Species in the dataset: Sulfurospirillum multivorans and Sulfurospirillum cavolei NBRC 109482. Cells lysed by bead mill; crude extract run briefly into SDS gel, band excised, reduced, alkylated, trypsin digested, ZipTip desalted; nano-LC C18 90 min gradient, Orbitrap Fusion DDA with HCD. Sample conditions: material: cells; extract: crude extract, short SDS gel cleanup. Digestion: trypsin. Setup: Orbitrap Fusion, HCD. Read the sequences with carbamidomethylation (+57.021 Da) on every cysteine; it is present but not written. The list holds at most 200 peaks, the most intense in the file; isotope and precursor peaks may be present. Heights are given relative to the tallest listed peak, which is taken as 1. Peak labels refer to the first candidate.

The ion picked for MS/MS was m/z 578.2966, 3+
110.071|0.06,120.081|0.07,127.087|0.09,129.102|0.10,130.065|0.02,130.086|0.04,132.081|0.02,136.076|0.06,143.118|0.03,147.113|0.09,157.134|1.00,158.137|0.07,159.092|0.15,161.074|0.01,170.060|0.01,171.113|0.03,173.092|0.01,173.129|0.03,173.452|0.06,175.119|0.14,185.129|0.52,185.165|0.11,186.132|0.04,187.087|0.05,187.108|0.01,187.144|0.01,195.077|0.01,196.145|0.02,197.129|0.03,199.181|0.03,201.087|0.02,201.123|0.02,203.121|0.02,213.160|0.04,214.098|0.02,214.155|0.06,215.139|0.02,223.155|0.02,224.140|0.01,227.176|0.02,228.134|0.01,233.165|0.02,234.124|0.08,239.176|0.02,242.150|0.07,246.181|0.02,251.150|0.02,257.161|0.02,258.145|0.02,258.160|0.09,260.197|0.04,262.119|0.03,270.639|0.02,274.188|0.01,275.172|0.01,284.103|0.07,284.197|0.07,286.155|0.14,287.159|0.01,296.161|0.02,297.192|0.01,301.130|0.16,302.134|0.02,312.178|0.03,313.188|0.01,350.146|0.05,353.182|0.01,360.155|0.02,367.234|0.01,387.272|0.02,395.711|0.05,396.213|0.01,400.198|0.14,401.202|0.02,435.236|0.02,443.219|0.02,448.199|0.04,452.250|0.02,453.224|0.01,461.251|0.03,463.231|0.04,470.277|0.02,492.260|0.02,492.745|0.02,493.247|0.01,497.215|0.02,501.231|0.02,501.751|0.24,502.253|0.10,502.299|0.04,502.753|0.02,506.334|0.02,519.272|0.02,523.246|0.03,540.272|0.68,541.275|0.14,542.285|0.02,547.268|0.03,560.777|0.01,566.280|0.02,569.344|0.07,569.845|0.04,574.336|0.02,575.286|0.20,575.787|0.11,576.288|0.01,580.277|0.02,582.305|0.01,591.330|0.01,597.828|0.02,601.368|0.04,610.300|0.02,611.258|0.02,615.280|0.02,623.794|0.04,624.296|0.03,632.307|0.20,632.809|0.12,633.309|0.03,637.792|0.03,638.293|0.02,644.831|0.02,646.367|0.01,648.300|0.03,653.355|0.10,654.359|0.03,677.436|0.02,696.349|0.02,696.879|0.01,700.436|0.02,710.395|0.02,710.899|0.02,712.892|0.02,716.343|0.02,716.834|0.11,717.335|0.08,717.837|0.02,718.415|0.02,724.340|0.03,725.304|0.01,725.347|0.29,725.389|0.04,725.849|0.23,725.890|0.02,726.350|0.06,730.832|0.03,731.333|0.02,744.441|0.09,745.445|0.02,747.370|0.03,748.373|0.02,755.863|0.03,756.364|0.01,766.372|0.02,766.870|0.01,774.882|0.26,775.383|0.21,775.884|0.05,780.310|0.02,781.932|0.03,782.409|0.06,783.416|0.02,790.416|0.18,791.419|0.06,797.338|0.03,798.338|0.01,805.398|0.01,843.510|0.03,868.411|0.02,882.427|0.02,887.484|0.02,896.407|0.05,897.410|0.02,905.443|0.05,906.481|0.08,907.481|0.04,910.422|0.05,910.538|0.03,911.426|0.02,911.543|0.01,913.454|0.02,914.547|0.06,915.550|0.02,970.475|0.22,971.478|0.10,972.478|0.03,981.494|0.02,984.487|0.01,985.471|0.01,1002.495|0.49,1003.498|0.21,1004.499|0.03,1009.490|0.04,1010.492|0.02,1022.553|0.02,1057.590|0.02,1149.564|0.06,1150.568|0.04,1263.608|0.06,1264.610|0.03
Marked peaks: y(1)+ at 175.12; y(2)+ at 312.18; y(3)+ at 443.22; y(4)+ at 540.27; y(4)++ at 270.64; y(5)+ at 653.36; y(6)+ at 790.42; y(6)++ at 395.71; y(7)+ at 905.44; y(7)++ at 453.22; y(8)+ at 1002.50; y(8)++ at 501.75; y(9)+ at 1149.56; y(9)++ at 575.29; y(10)+ at 1263.61; y(10)++ at 632.31; y(11)++ at 725.35; y(12)++ at 774.88; b(2)+ at 185.13; b(3)+ at 284.20; b(4)+ at 470.28; y(4)-NH3+ at 523.25; y(8)-H2O+ at 984.49; y(8)-NH3+ at 985.47; y(8)-H2O++ at 492.75; y(9)-H2O++ at 566.28; y(10)-NH3++ at 623.79; y(11)-H2O++ at 716.34; y(11)-NH3++ at 716.83; y(12)-NH3++ at 766.37; a(2)+ at 157.13; int(IV-CO) at 185.17; int(IV) at 213.16; int(HI-CO) at 223.16; int(NF-CO) at 234.12; int(HI) at 251.15; int(VW-CO) at 258.16; int(NF) at 262.12; int(VW) at 286.16; int(WN) at 301.13; int(PDH) at 350.15; int(FPD) at 360.16; int(VWN) at 400.20; int(WNF) at 448.20; int(PDHI) at 463.23; int(FPDH) at 497.22; int(VWNF) at 547.27; imm H at 110.07; imm F at 120.08; imm W at 159.09; a(2)+ isotope at 158.14; b(2)+ isotope at 186.13; int(VW) isotope at 287.16; int(WN) isotope at 302.13; y(6)++ isotope at 396.21; int(VWN) isotope at 401.20; y(8)-H2O++ isotope at 493.25; y(8)++ isotope at 502.25; y(8)++ 2nd isotope at 502.75; y(4)+ isotope at 541.28; y(9)++ isotope at 575.79; y(9)++ 2nd isotope at 576.29; y(10)-NH3++ isotope at 624.30; y(10)++ isotope at 632.81; y(10)++ 2nd isotope at 633.31; y(5)+ isotope at 654.36; y(11)-NH3++ isotope at 717.34; y(11)-NH3++ 2nd isotope at 717.84; y(11)++ isotope at 725.85; y(11)++ 2nd isotope at 726.35; y(12)-NH3++ isotope at 766.87; y(12)++ isotope at 775.38; y(12)++ 2nd isotope at 775.88; y(6)+ isotope at 791.42; y(8)+ isotope at 1003.50; y(8)+ 2nd isotope at 1004.50; y(9)+ isotope at 1150.57; y(10)+ isotope at 1264.61
Possible sequences: {"AIVWNFPDHIPMHR": "near certain"}
Modifications: none
Calculated mass: 1731.8668 Da
Error: +0.7 ppm
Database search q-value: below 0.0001
Observed mass: 1731.868 Da
Order not fixed by the main ion series: A1-I2